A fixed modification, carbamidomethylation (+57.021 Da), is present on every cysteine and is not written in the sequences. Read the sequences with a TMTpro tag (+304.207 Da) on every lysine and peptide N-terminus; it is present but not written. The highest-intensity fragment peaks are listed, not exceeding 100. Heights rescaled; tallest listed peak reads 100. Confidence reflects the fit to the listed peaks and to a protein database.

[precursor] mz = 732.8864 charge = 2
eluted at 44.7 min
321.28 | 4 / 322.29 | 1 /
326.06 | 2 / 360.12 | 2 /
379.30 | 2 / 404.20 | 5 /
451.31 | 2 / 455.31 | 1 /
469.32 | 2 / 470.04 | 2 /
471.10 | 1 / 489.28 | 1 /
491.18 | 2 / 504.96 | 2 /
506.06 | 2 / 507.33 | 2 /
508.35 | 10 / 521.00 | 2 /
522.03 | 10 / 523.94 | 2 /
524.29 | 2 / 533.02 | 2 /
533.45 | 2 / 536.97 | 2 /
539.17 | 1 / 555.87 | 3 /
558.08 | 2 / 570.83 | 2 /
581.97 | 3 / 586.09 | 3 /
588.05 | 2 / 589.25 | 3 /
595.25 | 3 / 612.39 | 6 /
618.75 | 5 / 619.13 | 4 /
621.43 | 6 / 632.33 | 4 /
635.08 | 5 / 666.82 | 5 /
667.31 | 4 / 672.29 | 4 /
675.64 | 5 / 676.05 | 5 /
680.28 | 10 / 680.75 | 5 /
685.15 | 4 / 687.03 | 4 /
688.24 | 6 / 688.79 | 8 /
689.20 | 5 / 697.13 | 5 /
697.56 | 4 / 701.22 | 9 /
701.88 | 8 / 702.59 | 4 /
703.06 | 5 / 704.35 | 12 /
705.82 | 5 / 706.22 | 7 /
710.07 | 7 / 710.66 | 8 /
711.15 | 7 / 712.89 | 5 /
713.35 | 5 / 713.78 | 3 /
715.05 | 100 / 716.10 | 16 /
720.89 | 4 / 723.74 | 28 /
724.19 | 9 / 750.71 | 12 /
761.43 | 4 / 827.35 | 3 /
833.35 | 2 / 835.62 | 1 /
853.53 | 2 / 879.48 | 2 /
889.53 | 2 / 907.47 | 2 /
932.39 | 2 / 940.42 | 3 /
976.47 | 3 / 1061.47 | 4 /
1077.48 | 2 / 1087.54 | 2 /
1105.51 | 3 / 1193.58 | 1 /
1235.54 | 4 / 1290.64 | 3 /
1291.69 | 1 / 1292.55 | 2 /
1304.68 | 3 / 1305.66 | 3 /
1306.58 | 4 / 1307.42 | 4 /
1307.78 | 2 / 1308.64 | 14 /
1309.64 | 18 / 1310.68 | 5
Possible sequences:
  VEVEGASEGQR, 90%
Chemical formula: C54[13C]7H102N16[15N]2O23 | Calculated monoisotopic mass: 1463.7541 Da | Precursor error: +2.8 ppm | Intensity explained: 14% | Bonds covered: 7 of 10 | From protein: Alpha-1,2-mannosidase (KY5_6162c, A0A291QH95) | Order not fixed by the main ion series: G5-S7, G9-Q10
Peak annotations: p-H2O^2+ at 723.74; y7 at 704.35; b1 at 404.20; b3 at 632.33; y10 at 1061.47; b4 at 761.43; b8 at 1105.51; b7 at 976.47; b10 at 1290.64; y3 at 360.12; y9 at 932.39; y8 at 833.35; b2 at 533.45; b10 M+1 at 1291.69

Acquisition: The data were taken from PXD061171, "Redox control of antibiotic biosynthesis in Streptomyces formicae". The sample under study is from Streptomyces formicae. Conditions of this sample: material: whole-cell biomass; medium: SFM agar; time: 5 days growth. Digestion protease: trypsin. Run on Orbitrap Eclipse, fragmented with CID. Low-resolution MS/MS; allow 0.5 m/z on fragment masses.